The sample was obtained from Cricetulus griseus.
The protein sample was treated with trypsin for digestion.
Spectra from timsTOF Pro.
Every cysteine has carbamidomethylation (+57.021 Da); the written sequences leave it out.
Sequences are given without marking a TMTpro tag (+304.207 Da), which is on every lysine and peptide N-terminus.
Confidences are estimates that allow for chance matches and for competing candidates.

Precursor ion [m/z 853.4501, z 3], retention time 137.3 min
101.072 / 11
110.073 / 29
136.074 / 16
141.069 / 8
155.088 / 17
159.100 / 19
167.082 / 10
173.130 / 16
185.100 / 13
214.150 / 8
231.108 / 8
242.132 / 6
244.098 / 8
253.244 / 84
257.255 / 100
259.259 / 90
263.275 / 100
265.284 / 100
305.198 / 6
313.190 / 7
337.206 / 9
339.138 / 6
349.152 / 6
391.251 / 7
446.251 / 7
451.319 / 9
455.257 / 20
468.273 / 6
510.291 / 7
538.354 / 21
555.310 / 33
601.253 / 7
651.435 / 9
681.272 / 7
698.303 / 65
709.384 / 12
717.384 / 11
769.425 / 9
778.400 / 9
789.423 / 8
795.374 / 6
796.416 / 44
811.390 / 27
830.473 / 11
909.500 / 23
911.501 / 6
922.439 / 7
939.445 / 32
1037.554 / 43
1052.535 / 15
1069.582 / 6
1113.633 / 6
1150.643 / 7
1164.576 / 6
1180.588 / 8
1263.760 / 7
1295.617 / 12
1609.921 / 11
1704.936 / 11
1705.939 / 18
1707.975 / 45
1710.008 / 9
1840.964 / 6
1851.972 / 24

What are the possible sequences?
YSPGSLQILDQLQLPEHCR (prob. 99%)

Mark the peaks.
mz,ion
101.072,immonium Q
110.073,immonium H
136.074,immonium Y
468.273,b1+
555.310,b2+
601.253,y4+
681.272,y5-NH3+
698.303,y5+
709.384,b4+
778.400,b5-H2O+
796.416,b5+
811.390,y6+
909.500,b6+
939.445,y7+
1037.554,b7+
1052.535,y8+
1150.643,b8+
1180.588,y9+
1295.617,y10+

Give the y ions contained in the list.
y4, y5, y6, y7, y8, y9 and y10.

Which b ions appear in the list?
b1, b2, b4, b5, b6, b7 and b8.

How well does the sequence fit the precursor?
The calculated value is m/z 853.4501, and the resulting error is 0.0 ppm.